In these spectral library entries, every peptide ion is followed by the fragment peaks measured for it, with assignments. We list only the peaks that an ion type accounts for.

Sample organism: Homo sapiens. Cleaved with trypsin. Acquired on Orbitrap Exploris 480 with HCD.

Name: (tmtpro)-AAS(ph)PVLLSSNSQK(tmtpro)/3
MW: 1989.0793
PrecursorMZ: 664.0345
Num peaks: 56
147.076 2 int SS-CO
157.061 5 int SS-H2O
169.134 11 int PV-CO
173.129 5 int LS-CO
174.087 3 int SN-CO
175.071 5 int SS
183.113 3 int LS-H2O
184.072 2 int SN-H2O
197.128 3 int PV
199.181 12 int LL-CO
201.123 9 int LS
202.082 12 int SN
216.098 3 int SQ
227.175 8 int LL
271.103 5 int SSN-H2O
281.679 4 y2-NH3++
289.114 8 int SSN
296.197 5 int LLS-H2O
305.215 18 whole tag
314.207 5 int LLS
348.257 5 a1
376.146 5 int SSNS
376.252 26 b1
382.217 3 y4-NH3++
447.289 15 b2
451.320 100 y1
516.310 97 b3-H3PO4
561.367 4 y2-H2O
562.352 24 y2-NH3
579.379 36 y2
613.363 18 b4-H3PO4
614.287 12 b3
631.374 3 precursor-H3PO4+++
648.401 6 y3-H2O
649.390 4 y3-NH3
666.411 48 y3
712.432 75 b5-H3PO4
762.444 2 y4-H2O
763.428 11 y4-NH3
780.454 21 y4
782.412 18 a5
810.408 73 b5
825.516 37 b6-H3PO4
849.477 4 y5-H2O
850.460 12 y5-NH3
867.486 22 y5
895.501 5 a6
923.492 24 b6
936.507 6 y6-H2O
937.493 18 y6-NH3
938.601 8 b7-H3PO4
954.518 32 y6
1036.577 3 b7
1050.578 6 y7-NH3
1067.602 9 y7
1180.684 2 y8
How sure: firm

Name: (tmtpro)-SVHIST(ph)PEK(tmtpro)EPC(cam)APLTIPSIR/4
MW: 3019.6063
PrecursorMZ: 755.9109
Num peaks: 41
110.071 97 immonium H
175.119 15 y1
183.150 20 int PL-CO
211.144 11 int PL
258.092 6 int PC(cam)
294.182 6 int PLT-H2O
305.215 22 whole tag
312.193 6 int PLT
314.691 100 b3++
329.128 7 int PC(cam)A
371.233 18 b4++
392.247 19 b1
405.743 9 b5-H2O++
414.750 13 b5++
455.263 13 y4-NH3
456.268 21 b6-H3PO4++
463.320 7 a2
472.288 45 y4
491.316 88 b2
562.352 9 int EK(tmtpro)
585.372 12 y5
600.378 15 a3
628.374 76 b3
673.386 13 int EK(tmtpro)E-H2O
686.421 35 y6
691.396 8 int EK(tmtpro)E
741.462 18 b4
788.448 16 int PEK(tmtpro)E
799.507 13 y7
828.492 7 b5
893.516 15 y13++
896.557 95 y8
911.524 14 b6-H3PO4
938.491 18 b11-H2O++
967.595 21 y9
1006.562 29 y15++
1048.086 7 y16-H3PO4++
1127.627 10 y10
1224.677 58 y11
1353.727 7 y12
1354.719 7 y12 isotope
How sure: firm

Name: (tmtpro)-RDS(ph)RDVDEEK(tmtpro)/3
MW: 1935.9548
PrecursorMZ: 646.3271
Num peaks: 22
305.214 9 whole tag
451.320 10 y1
458.749 8 b5-H3PO4++
461.314 7 b1
507.738 3 b5++
559.315 4 b2-NH3
565.796 37 b7-H3PO4++
576.342 34 b2
580.361 9 y2
597.816 4 y7++
613.666 100 precursor-H3PO4+++
630.320 5 b8-H3PO4++
632.328 31 y8-H3PO4++
689.844 5 y9-H3PO4++
691.392 7 y3-H2O
694.839 9 b9-H3PO4++
709.404 21 y3
916.489 3 b5-H3PO4
923.500 9 y5
1038.525 5 y6
1130.592 5 b7-H3PO4
1263.658 3 y8-H3PO4
How sure: firm